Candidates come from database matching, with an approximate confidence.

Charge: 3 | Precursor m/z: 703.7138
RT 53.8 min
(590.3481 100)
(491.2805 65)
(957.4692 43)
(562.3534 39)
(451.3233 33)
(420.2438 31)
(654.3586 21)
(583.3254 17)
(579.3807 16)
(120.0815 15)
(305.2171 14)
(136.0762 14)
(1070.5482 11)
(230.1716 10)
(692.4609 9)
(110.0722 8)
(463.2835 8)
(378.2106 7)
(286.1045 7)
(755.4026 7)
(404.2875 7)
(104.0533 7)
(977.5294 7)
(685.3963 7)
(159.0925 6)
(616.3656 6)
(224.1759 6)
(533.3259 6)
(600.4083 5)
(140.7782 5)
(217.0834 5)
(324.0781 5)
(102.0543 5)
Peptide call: (+304.21)-FMATSDLMSELQK(+304.21)
Confidence: 0.99
Molecular formula: C80[13C]14H155N17[15N]4O28S2
Calculated monoisotopic mass: 2108.1143 Da
Matched intensity: 43%
Bond coverage: 8 of 12
Residues the ladder does not order: F1-M2, S5-D6, M8-E10
Explained peaks: {"451.3233": "y1", "579.3807": "y2", "692.4609": "y3", "583.3254": "b2", "654.3586": "b3", "755.4026": "b4", "957.4692": "b6", "1070.5482": "b7", "562.3534": "y2-NH3", "102.0543": "Imm-E", "104.0533": "Imm-M", "120.0815": "Imm-F", "305.2171": "intact tag"}

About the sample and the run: The specimen is from Mus musculus. Experimental condition: material: medial prefrontal cortex. Protease for the digest: trypsin. The instrument used was Orbitrap Fusion Lumos.